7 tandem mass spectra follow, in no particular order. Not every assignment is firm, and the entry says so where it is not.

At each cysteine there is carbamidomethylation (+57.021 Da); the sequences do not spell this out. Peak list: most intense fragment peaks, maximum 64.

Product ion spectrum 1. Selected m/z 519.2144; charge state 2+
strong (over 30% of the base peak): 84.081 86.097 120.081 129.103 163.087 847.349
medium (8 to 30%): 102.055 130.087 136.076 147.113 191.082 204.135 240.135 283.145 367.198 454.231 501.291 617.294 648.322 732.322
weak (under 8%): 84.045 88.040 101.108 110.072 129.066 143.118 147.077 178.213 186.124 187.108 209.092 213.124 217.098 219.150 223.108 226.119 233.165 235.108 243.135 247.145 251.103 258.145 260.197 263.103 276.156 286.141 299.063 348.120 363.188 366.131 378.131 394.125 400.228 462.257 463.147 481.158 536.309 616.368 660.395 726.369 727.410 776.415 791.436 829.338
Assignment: (ac)-FDDYSYGK picked at isotope +1 90%
Molecular formula: C48H61N9O17; Calculated mass: 1035.4185 Da; Matched intensity: 58%; Cleavages seen: 7 of 7
Peak annotations: imm F = 120.081; y(1)-18 = 129.103; imm K-17 = 84.081; y(7) = 847.349; imm Y = 136.076; y(6) = 732.322; y(1) = 147.113; y(2) = 204.135; y(4) = 454.231; y(5) = 617.294; y(3) = 367.198; y(1)-17 = 130.087; y(7)-18 = 829.338; int(DDYS) = 481.158; imm D = 88.040; int(DYS) = 366.131; y(2)-18 = 186.124; imm K = 101.108; y(2)-17 = 187.108; int(DYS-18) = 348.120; int(DDY) = 394.125

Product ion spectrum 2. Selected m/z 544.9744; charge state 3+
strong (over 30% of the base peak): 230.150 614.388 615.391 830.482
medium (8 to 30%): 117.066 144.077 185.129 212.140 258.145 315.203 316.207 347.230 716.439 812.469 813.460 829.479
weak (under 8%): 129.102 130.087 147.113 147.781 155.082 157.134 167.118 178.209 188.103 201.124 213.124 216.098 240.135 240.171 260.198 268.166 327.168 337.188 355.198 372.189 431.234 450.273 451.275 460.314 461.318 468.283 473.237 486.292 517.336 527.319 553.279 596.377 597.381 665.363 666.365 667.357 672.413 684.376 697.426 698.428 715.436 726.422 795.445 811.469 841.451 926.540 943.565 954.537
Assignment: unassigned

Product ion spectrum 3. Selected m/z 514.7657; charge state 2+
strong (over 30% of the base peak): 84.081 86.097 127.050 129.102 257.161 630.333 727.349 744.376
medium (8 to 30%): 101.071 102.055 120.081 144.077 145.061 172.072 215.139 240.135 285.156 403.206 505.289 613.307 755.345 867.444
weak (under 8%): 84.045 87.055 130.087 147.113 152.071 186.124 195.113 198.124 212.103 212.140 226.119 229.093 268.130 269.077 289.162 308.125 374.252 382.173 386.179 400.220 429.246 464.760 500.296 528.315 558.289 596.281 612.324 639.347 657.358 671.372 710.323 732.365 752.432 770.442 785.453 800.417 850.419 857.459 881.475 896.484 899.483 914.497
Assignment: no reliable match

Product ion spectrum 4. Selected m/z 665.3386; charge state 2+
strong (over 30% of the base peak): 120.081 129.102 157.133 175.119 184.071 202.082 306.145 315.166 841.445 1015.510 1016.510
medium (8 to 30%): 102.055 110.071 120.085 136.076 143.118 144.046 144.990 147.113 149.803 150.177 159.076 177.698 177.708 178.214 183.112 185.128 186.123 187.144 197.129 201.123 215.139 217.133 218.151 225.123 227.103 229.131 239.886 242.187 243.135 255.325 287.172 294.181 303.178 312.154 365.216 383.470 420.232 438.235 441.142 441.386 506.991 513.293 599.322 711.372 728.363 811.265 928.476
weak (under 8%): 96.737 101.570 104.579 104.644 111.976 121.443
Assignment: (ac)-SALSSLESFAFK picked at isotope +1 95%
Molecular formula: C61H93N13O20; Calculated mass: 1327.6660 Da; Matched intensity: 32%; Cleavages seen: 8 of 11
Peak annotations: y(1)-18 = 129.102; y(9) M+1 = 1016.510; y(9) = 1015.510; imm F = 120.081; y(7) = 841.445; y(1) = 147.113; y(8) = 928.476; y(6) = 728.363; y(2) = 294.181; y(5) = 599.322; y(3) = 365.216; a(1) = 102.055

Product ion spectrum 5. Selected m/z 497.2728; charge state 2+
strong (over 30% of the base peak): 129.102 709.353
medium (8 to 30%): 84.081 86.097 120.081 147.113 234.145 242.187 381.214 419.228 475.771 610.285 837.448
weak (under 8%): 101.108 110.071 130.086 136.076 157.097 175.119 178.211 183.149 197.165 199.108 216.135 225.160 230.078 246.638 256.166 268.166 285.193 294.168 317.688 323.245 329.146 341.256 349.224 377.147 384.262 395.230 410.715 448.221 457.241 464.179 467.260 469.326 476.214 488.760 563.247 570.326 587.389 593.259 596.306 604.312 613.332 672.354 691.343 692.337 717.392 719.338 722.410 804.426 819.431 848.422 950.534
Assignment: (ac)-LKVNDFSK picked at isotope +1 90%
Molecular formula: C45H73N11O14; Calculated mass: 991.5338 Da; Matched intensity: 77%; Cleavages seen: 6 of 7
Peak annotations: y(1)-18 = 129.102; y(6) = 709.353; y(7)^2 = 419.228; y(5) = 610.285; y(7) = 837.448; imm L/I = 86.097; imm K-17 = 84.081; y(3) = 381.214; y(2) = 234.145; y(1) = 147.113; imm F = 120.081; y(7)-17^2 = 410.715; y(1)-17 = 130.086; int(VND) = 329.146; y(6)-18 = 691.343; int(KVND) = 457.241; y(2)-18 = 216.135; int(NDF) = 377.147; y(7)-18 = 819.431; y(5)-17 = 593.259; y(6)-18 M+1 = 692.337; int(ND) = 230.078; int(VNDF) = 476.214; imm K = 101.108; int(NDFS) = 464.179

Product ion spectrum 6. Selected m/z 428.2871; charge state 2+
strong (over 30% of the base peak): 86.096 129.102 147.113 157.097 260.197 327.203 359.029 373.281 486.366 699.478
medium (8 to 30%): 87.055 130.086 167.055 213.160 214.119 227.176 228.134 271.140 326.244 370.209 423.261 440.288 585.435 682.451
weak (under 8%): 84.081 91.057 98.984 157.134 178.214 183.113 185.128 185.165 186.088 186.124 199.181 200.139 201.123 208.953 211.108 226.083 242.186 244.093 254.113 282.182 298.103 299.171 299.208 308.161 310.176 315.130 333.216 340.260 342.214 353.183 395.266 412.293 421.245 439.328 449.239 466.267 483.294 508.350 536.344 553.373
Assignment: (ac)-LNVLLLK picked at isotope +1 80%; (ac)-LN(deam)VLLLK 10%
Peak annotations for the leading candidate: y(1)-18 = 129.102; imm L/I = 86.096; y(6) = 699.478; y(1) = 147.113; y(4) = 486.366; int(NVL) = 327.203; y(2) = 260.197; y(3) = 373.281; y(5) = 585.435; int(NVLL) = 440.288; y(6)-17 = 682.451; int(NV) = 214.119; y(1)-17 = 130.086; int(LL) = 227.176; int(VLL) = 326.244; int(VL) = 213.160; imm N = 87.055; int(LL-28) = 199.181; imm K-17 = 84.081; int(NV-28) = 186.124; y(2)-18 = 242.186; int(VL-28) = 185.165; int(VLLL) = 439.328; int(LLL) = 340.260

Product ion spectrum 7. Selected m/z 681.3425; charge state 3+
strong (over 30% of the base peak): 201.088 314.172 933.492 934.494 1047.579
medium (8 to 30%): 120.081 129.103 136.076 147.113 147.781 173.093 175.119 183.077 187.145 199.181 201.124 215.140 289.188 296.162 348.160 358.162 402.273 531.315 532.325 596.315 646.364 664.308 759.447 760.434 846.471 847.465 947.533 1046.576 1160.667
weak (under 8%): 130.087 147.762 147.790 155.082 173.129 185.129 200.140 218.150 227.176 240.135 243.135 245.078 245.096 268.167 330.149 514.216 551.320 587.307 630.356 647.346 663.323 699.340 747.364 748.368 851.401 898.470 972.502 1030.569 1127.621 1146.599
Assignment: ISM(ox)IFQDPM(ox)TSLNPFLR 99%
Molecular formula: C91H144N22O27S2; Calculated mass: 2041.0013 Da; Matched intensity: 18%; Cleavages seen: 8 of 16
Peak annotations: imm F = 120.081; y(8) = 947.533; y(4) = 532.325; y(6) = 759.447; b(3) = 348.160; b(2) = 201.124; y(1) = 175.119; y(10)^2 = 596.315; y(5) = 646.364; y(9)-64 = 1030.569; a(2) = 173.129; b(7) = 851.401; y(10)-64 = 1127.621; b(3)-18 = 330.149; y(10)-18^2 = 587.307

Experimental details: Organism(s): Borreliella burgdorferi. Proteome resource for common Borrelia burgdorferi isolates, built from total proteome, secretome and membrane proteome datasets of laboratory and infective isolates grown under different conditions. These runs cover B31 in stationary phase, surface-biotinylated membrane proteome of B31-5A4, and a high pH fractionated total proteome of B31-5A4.